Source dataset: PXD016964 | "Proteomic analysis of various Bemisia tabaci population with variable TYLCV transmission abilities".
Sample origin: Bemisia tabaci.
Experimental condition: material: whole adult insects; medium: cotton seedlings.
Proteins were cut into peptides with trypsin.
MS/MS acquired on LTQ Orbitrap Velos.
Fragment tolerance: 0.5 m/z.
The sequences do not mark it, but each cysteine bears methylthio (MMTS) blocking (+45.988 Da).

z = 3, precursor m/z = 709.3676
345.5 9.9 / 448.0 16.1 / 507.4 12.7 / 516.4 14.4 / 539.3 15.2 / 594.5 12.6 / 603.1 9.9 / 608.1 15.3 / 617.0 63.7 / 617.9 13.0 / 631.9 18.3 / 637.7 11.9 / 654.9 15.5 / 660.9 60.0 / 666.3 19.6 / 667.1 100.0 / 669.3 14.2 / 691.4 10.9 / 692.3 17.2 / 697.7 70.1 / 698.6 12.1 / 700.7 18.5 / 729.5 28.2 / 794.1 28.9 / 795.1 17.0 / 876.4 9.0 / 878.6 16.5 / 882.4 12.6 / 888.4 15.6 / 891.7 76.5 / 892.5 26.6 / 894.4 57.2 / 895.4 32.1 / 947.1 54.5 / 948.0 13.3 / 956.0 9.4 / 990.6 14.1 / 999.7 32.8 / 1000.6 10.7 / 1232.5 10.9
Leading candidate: KSEPVKPSIEHPEEPAHSK (99%)
PTMs: none | Elemental formula: C93H148N26O31 | Theoretical neutral mass: 2125.0804 Da | Mass error: +0.3 ppm | Matched intensity: 66% | Source protein: Hyaluronan/mRNA-binding protein domain-containing protein (BEMITA_LOCUS2887, A0A9P0EXT2) | Position in protein: 436-454 | Species: Bemisia tabaci | Observed mass: 2125.081 Da | Residues the ladder does not order: P4-K6, P7-E10, P12-E14, P15-A16
Ions assigned:
  507.4 y9-18(2+)
  516.4 y9(2+)
  539.3 y5
  608.1 b11-18(2+)
  617.0 b11(2+)
  631.9 b17(3+) or y17-18(3+)
  637.7 y11(2+) or y17(3+)
  660.9 b18(3+)
  667.1 y18(3+)
  669.3 b6
  729.5 y13(2+)
  876.4 y8-18
  878.6 b16(2+)
  891.7 y16(2+)
  894.4 y8
  895.4 y8 isotope
  947.1 b17(2+)
  956.0 y17(2+)
  990.6 b18(2+) or y18-18(2+)
  999.7 y18(2+)
  1232.5 b11